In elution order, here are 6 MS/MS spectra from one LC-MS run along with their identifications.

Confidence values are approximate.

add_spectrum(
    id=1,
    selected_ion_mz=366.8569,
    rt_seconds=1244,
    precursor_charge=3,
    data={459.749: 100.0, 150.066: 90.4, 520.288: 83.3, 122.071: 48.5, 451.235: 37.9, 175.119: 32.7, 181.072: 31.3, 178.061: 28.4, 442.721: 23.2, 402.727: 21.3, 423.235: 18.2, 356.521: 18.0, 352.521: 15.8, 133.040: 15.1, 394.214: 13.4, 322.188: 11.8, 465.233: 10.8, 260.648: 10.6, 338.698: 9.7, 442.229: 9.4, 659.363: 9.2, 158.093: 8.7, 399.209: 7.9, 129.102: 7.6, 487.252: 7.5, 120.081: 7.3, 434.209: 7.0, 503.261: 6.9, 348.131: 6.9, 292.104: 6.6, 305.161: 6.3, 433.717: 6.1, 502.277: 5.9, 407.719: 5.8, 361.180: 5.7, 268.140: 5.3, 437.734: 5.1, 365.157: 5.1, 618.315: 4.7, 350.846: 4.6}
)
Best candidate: (carb)-HNQRPTFR (0.99)
Modifications: carbamylation on the N-terminus | Formula: C46H71N19O13 | Bond coverage: 7 of 7 | Protein match: Filamin-A (FLNA, P21333)
Marked peaks: 175.119 (y1), 322.188 (y2), 423.235 (y3), 520.288 (y4), 260.648 (y4²⁺), 338.698 (y5²⁺), 402.727 (y6²⁺), 459.749 (y7²⁺), 181.072 (b1), 158.093 (y1-NH3), 305.161 (y2-NH3), 502.277 (y4-H2O), 503.261 (y4-NH3), 659.363 (y5-NH3), 394.214 (y6-NH3²⁺), 451.235 (y7-NH3²⁺), 361.180 (p-NH3³⁺), 399.209 (internal NQR), 120.081 (imm F)

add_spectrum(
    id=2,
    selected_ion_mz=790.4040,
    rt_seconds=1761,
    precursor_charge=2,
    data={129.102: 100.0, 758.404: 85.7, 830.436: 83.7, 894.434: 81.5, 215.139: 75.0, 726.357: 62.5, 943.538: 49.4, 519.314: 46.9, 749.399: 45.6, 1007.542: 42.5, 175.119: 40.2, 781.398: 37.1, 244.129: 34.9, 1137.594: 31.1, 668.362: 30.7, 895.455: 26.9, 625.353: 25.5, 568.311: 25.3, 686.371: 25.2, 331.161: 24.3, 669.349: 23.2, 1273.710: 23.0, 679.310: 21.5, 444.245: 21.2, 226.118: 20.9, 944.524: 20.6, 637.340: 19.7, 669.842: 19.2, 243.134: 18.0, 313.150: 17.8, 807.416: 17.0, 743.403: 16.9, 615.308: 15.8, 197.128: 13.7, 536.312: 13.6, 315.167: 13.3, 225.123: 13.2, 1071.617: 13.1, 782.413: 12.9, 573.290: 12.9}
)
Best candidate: EISDKISKEEM(ox)VR (0.99)
Modifications: oxidation on M11 | Formula: C65H114N18O25S | Bond coverage: 6 of 12 | Protein match: Sister chromatid cohesion protein PDS5 homolog B (PDS5B, Q9NTI5)
Marked peaks: 175.119 (y1), 679.310 (y5), 894.434 (y7), 568.311 (y9²⁺), 243.134 (b2), 573.290 (b5), 686.371 (b6), 615.308 (y5-CH4SO), 743.403 (y6-CH4SO), 830.436 (y7-CH4SO), 1071.617 (y9-CH4SO), 536.312 (y9-CH4SO²⁺), 225.123 (b2-H2O), 668.362 (b6-H2O), 215.139 (a2), 758.404 (p-CH4SO²⁺), 781.398 (p-H2O²⁺), 313.150 (internal SDK-H2O), 331.161 (internal SDK), 444.245 (internal ISDK)

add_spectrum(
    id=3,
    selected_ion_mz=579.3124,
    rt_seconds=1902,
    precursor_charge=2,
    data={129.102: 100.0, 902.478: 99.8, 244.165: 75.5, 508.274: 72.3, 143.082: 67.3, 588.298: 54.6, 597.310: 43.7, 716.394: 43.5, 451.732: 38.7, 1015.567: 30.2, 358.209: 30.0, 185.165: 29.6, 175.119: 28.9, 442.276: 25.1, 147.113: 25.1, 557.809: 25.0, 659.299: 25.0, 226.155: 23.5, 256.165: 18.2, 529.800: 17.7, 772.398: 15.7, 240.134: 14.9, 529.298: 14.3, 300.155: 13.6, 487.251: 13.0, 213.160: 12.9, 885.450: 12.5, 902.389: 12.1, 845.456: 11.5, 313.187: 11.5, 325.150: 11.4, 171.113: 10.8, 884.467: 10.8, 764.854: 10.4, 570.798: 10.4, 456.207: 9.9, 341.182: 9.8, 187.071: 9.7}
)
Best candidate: (carb)-VLGEKTENPK (0.99)
Modifications: carbamylation on the N-terminus | Formula: C49H84N14O18 | Bond coverage: 9 of 9 | Protein match: Glycodelin (PAEP, P09466)
Marked peaks: 147.113 (y1), 244.165 (y2), 358.209 (y3), 487.251 (y4), 588.298 (y5), 716.394 (y6), 451.732 (y8²⁺), 508.274 (y9²⁺), 143.082 (b1), 256.165 (b2), 313.187 (b3), 129.102 (y1-H2O), 226.155 (y2-H2O), 341.182 (y3-NH3), 570.798 (p-NH3²⁺), 171.113 (internal LG), 187.071 (internal GE), 300.155 (internal LGE)

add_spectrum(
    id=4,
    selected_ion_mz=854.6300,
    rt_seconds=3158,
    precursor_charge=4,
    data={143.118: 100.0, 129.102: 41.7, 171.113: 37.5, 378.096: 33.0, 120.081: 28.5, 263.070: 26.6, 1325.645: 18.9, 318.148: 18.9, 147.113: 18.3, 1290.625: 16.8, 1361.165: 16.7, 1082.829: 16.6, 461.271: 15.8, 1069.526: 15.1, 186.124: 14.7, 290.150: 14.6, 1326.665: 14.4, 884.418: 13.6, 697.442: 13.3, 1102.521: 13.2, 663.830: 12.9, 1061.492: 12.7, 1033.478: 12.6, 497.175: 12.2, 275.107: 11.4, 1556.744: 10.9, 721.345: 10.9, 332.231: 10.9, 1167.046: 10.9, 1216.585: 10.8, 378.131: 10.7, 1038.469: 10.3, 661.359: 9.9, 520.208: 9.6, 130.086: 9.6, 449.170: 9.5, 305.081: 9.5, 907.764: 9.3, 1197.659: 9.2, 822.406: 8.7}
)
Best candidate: AVM(ox)DDFAAFVEKC(cam)C(cam)KADDKETC(cam)FAEEGKK (0.90)
Modifications: oxidation on M3, carbamidomethylation on C13, carbamidomethylation on C14 and carbamidomethylation on C22 | Formula: C144H223N37O51S4 | Bond coverage: 9 of 28 | Protein match: Albumin (ALB, P02768)
Marked peaks: 147.113 (y1), 332.231 (y3), 461.271 (y4), 661.359 (y6), 663.830 (y11²⁺), 721.345 (y12²⁺), 907.764 (y23³⁺), 171.113 (b2), 318.148 (b3), 129.102 (y1-H2O), 130.086 (y1-NH3), 143.118 (a2), 290.150 (a3), 186.124 (internal GK), 263.070 (internal M(ox)D), 378.096 (internal M(ox)DD), 378.131 (internal DDF), 449.170 (internal DDFA), 120.081 (imm F)

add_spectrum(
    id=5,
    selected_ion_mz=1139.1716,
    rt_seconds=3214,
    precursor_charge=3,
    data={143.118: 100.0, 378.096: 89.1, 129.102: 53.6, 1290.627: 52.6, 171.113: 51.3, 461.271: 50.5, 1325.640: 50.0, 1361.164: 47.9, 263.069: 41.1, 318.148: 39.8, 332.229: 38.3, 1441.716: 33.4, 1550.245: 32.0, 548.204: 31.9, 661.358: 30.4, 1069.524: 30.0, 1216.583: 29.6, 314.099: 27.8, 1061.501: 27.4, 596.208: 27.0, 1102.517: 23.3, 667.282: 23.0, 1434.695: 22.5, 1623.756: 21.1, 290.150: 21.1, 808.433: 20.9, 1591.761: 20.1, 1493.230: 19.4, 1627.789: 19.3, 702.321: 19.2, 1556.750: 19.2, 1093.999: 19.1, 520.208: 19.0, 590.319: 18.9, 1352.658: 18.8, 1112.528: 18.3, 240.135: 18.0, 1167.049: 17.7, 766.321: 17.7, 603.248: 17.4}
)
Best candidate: AVM(ox)DDFAAFVEKC(cam)C(cam)KADDKETC(cam)FAEEGKK (0.90)
Modifications: oxidation on M3, carbamidomethylation on C13, carbamidomethylation on C14 and carbamidomethylation on C22 | Formula: C144H223N37O51S4 | Bond coverage: 9 of 28 | Protein match: Albumin (ALB, P02768)
Marked peaks: 332.229 (y3), 461.271 (y4), 590.319 (y5), 661.358 (y6), 808.433 (y7), 171.113 (b2), 318.148 (b3), 548.204 (b5), 766.321 (b7), 129.102 (y1-H2O), 1093.999 (y18-NH3²⁺), 143.118 (a2), 290.150 (a3), 520.208 (a5), 378.096 (internal M(ox)DD)

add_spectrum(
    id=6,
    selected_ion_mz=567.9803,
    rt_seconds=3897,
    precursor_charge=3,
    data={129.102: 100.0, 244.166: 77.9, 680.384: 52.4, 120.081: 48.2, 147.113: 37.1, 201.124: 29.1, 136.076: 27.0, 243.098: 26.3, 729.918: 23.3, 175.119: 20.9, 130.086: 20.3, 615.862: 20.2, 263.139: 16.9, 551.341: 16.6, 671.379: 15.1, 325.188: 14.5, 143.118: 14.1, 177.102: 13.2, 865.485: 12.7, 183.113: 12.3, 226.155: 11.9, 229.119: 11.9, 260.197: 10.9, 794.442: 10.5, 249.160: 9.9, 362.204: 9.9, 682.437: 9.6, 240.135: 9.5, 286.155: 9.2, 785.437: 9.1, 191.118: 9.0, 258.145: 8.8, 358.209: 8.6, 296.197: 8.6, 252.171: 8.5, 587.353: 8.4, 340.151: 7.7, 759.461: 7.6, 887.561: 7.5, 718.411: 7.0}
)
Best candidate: (carb)-AEVEETLKRLQSQK (0.90)
Modifications: carbamylation on the N-terminus | Formula: C71H124N22O26 | Bond coverage: 7 of 13 | Protein match: Dynein light chain roadblock-type 1 (DYNLRB1, Q9NP97)
Marked peaks: 147.113 (y1), 362.204 (y3), 551.341 (y9²⁺), 615.862 (y10²⁺), 680.384 (y11²⁺), 729.918 (y12²⁺), 794.442 (y13²⁺), 129.102 (y1-H2O), 130.086 (y1-NH3), 258.145 (y2-NH3), 671.379 (y11-H2O²⁺), 785.437 (y13-H2O²⁺)

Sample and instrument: Sample: Homo sapiens. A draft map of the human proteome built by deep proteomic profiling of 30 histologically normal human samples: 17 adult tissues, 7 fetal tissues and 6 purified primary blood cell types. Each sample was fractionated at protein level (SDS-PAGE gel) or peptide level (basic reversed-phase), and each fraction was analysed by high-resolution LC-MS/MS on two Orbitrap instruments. Recorded for this sample: clinical group: histologically normal; time: fetal; material: gut; extract: basic reversed-phase peptide fractionation; method: basic reversed-phase fractionation, LTQ Orbitrap Elite; fraction: 21. Digestion enzyme: trypsin. Precursor fragmentation: HCD.